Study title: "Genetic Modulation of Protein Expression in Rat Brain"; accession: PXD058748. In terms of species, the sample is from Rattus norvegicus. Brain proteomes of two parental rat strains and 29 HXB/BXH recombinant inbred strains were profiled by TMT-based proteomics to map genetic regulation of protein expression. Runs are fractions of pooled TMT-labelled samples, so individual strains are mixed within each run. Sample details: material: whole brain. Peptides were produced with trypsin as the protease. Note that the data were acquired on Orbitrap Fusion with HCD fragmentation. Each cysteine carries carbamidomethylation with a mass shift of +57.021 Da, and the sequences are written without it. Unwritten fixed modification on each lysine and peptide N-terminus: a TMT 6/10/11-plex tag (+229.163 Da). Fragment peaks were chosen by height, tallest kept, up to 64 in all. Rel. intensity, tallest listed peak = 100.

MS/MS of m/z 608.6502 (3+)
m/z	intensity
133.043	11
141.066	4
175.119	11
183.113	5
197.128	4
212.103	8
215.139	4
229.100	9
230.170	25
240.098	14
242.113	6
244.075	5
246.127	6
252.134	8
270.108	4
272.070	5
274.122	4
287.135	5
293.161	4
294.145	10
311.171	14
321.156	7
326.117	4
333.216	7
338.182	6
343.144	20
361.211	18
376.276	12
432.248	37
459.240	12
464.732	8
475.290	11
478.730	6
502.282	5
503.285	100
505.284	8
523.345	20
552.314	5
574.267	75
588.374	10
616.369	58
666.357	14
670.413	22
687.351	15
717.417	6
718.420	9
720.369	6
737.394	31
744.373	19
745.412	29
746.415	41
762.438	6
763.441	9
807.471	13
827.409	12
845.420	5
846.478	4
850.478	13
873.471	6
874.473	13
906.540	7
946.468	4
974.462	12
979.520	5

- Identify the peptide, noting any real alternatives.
  GGDDLGTEIANTLYR
ID confidence: 99%

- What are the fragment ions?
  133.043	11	?
141.066	4	?
175.119	11	y_1
183.113	5	?
197.128	4	?
212.103	8	?
215.139	4	?
229.100	9	?
230.170	25	whole tag
240.098	14	?
242.113	6	?
244.075	5	?
246.127	6	?
252.134	8	?
270.108	4	?
272.070	5	?
274.122	4	?
287.135	5	ANT internal
293.161	4	?
294.145	10	?
311.171	14	?
321.156	7	y_2-NH3
326.117	4	?
333.216	7	?
338.182	6	y_2
343.144	20	?
361.211	18	?
376.276	12	?
432.248	37	?
459.240	12	b_3
464.732	8	?
475.290	11	?
478.730	6	?
502.282	5	?
503.285	100	?
505.284	8	?
523.345	20	?
552.314	5	y_4
574.267	75	b_4
588.374	10	?
616.369	58	?
666.357	14	y_5
670.413	22	?
687.351	15	b_5
717.417	6	?
718.420	9	?
720.369	6	y_6-NH3
737.394	31	y_6
744.373	19	b_6
745.412	29	?
746.415	41	?
762.438	6	?
763.441	9	?
807.471	13	?
827.409	12	b_7-H2O
845.420	5	b_7
846.478	4	?
850.478	13	y_7
873.471	6	?
874.473	13	?
906.540	7	?
946.468	4	a_8
974.462	12	b_8
979.520	5	y_8

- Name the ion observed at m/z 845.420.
  Assignment for m/z 845.420: b_7, i.e. the first 7 residues (GGDDLGT), charge 1+.

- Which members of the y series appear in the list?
  y1, y2, y4, y5, y6, y7 and y8.

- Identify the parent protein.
  Ribosomal RNA-processing protein 42 (Exosc7, A0ABK0M8G9), residues 97 to 111.

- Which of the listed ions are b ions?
  b3, b4, b5, b6, b7 and b8.